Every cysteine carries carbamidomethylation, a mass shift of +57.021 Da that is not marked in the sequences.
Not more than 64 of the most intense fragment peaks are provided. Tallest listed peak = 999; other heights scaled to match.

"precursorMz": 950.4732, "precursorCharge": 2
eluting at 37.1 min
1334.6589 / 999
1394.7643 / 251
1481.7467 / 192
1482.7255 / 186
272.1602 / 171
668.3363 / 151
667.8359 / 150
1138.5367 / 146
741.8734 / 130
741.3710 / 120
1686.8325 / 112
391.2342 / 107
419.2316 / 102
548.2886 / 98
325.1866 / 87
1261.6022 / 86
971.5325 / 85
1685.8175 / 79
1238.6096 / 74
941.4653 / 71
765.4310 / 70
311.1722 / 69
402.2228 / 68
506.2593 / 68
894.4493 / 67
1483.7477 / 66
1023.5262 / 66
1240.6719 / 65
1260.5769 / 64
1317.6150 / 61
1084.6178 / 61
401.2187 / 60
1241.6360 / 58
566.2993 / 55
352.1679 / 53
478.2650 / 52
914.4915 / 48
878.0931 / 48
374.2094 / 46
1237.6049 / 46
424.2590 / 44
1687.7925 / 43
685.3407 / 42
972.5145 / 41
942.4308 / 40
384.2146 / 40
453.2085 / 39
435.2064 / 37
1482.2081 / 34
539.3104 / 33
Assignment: TIGFFPVDEESLNYLR
Assignment confidence: firm, 99%
PTMs: none
Chemical formula: C88H130N20O27
Precursor mass error: -5.0 ppm
Protein match: Aconitate hydratase (acnA, Q1DCK3)
Residues: 307-322
Precursor neutral mass: 1898.932 Da
Matched peaks: b3 at 272.1602; int. GFF at 352.1679; a4 at 391.2342; b4-H2O at 401.2187; b4 at 419.2316; b5-H2O at 548.2886; b5 at 566.2993; y11^2 at 667.8359; y11^2 isotope at 668.3363; y12^2 at 741.3710; y12^2 isotope at 741.8734; y6 at 765.4310; parent-H2O^2 at 941.4653; y8 at 1023.5262; y9 at 1138.5367; y10 at 1237.6049; b12-H2O at 1317.6150; y11 at 1334.6589; y12 at 1481.7467; y14 at 1685.8175; y14 isotope at 1686.8325

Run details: The sample was taken from Myxococcus xanthus DK 1622. Recorded for this sample: strain: DK1622 background; material: cells. The proteins were cleaved with trypsin. Mass spectrometer: Orbitrap Exploris 480. Fragmentation method: HCD.